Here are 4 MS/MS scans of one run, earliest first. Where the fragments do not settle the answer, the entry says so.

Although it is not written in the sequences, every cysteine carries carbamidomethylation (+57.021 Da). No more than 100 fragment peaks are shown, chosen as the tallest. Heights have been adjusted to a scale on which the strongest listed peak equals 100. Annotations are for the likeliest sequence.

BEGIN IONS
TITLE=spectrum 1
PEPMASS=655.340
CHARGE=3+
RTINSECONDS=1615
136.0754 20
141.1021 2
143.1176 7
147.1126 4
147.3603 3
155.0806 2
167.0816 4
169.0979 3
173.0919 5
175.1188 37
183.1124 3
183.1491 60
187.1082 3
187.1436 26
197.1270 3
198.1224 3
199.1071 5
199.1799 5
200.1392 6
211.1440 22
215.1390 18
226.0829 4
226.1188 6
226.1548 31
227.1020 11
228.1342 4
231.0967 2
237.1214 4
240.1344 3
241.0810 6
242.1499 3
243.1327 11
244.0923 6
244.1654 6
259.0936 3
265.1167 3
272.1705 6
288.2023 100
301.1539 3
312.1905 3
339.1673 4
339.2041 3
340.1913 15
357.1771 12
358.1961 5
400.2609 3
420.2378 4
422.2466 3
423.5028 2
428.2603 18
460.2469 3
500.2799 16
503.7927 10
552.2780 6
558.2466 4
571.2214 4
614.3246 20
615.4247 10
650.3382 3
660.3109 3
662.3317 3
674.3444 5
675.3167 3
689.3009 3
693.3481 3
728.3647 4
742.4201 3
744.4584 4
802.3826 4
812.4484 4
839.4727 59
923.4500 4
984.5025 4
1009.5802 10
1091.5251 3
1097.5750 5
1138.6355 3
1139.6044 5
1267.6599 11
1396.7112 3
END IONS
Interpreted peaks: 175.1188 y1, 288.2023 y2, 500.2799 y4, 614.3246 y5, 742.4201 y6, 839.4727 y7, 420.2378 y7(2+), 1009.5802 y9, 1138.6355 y10, 1267.6599 y11, 1396.7112 y12, 211.1440 b2, 340.1913 b3, 183.1491 a2, 312.1905 a3, 215.1390 internal LE-CO, 226.1548 internal PK, 231.0967 internal EE-CO, 241.0810 internal EE-H2O, 243.1327 internal LE, 259.0936 internal EE, 552.2780 internal PKNPD
Sequence: PLEN[Deamidated]LEEEGLPKNPDLR
Certainty: fair
Alternatives: PLENLEEEGLPKNPDLR via the M+1 peak [speculative]
Either deamidation, or the instrument picked a heavier isotope.

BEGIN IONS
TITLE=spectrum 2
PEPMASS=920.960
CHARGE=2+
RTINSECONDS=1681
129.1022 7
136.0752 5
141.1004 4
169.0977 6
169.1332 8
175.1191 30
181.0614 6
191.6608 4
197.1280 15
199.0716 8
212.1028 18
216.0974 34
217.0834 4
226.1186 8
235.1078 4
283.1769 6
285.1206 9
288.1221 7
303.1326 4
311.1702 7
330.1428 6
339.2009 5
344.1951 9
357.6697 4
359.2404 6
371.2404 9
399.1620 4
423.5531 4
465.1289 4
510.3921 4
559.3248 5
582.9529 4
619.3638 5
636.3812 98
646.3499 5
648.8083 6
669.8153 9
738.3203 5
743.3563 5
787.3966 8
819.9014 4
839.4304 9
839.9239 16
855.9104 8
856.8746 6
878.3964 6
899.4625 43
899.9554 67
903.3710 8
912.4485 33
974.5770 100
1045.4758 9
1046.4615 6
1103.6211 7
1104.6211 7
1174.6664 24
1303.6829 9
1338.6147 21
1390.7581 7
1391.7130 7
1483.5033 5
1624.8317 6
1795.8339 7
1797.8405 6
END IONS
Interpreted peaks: 175.1191 y1, 371.2404 y3, 636.3812 y6, 974.5770 y9, 1103.6211 y10, 1174.6664 y11, 1303.6829 y12, 1624.8317 y15, 216.0974 b2, 303.1326 b3, 619.3638 y6-NH3, 199.0716 b2-NH3, 285.1206 b3-H2O, 169.0977 internal PA, 169.1332 internal PV-CO, 197.1280 internal PV, 217.0834 internal SE, 226.1186 internal PQ, 235.1078 internal SF, 339.2009 internal PQL, 1104.6211 y10+i
Sequence: SQSFSEAEPQLPPAPVR via the M+1 peak
Certainty: good

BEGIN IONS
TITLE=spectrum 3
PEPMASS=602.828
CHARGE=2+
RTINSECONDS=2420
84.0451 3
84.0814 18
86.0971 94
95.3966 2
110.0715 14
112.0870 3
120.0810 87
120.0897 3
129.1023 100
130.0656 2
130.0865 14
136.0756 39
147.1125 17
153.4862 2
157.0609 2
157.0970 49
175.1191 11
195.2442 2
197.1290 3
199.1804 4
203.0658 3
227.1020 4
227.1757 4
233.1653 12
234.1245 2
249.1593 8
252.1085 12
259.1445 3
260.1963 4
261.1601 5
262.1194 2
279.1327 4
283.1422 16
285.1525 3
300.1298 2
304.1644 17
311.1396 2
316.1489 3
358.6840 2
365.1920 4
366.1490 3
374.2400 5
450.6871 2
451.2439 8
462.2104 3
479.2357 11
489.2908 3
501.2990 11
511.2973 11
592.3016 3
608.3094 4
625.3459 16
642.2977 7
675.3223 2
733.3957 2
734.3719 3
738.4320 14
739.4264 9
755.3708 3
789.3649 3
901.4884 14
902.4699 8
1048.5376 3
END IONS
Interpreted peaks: 147.1125 y1, 260.1963 y2, 374.2400 y3, 511.2973 y4, 625.3459 y5, 738.4320 y6, 901.4884 y7, 451.2439 y7(2+), 157.0970 b1, 304.1644 b2, 130.0865 y1-NH3, 608.3094 y5-NH3, 129.1023 a1, 252.1085 internal NH, 283.1422 internal FY-CO, 311.1396 internal FY, 365.1920 internal INH, 366.1490 internal NHN, 479.2357 internal INHN, 84.0814 imm. K-NH3, 86.0971 imm. L/I, 110.0715 imm. H, 120.0810 imm. F, 136.0756 imm. Y
Sequence: [Carbamyl]-IFYINHNIK
Certainty: firm

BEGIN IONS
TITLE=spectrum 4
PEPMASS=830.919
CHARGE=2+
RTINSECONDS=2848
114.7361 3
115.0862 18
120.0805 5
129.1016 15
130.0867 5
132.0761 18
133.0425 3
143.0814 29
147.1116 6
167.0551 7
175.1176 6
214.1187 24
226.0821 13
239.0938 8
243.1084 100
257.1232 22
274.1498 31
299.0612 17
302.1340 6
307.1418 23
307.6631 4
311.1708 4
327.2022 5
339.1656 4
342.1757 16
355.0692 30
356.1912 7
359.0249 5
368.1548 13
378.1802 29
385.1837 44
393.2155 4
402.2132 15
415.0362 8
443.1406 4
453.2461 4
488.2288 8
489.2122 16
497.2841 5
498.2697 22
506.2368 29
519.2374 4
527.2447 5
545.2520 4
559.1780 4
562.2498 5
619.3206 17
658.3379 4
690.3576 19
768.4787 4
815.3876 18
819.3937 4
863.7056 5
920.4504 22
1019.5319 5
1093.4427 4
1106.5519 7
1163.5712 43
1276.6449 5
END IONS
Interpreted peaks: 147.1116 y1, 307.1418 y2, 378.1802 y3, 506.2368 y4, 619.3206 y5, 690.3576 y6, 819.3937 y7, 920.4504 y8, 1019.5319 y9, 1106.5519 y10, 1163.5712 y11, 1276.6449 y12, 143.0814 b1, 257.1232 b2, 385.1837 b3, 498.2697 b4, 129.1016 y1-H2O, 130.0867 y1-NH3, 488.2288 y4-H2O, 489.2122 y4-NH3, 368.1548 b3-NH3, 115.0862 a1, 243.1084 internal NQ, 302.1340 internal TEA, 356.1912 internal NQI, 133.0425 imm. C(cam)
Sequence: [Carbamyl]-VNQIGSVTEAIQACK
Certainty: firm

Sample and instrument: Material from Homo sapiens was analysed. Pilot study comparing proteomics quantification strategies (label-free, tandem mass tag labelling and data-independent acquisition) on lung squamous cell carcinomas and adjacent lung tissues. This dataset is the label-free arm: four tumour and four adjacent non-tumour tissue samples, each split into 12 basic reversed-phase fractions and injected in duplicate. Digestion: trypsin. Fragmentation type: HCD.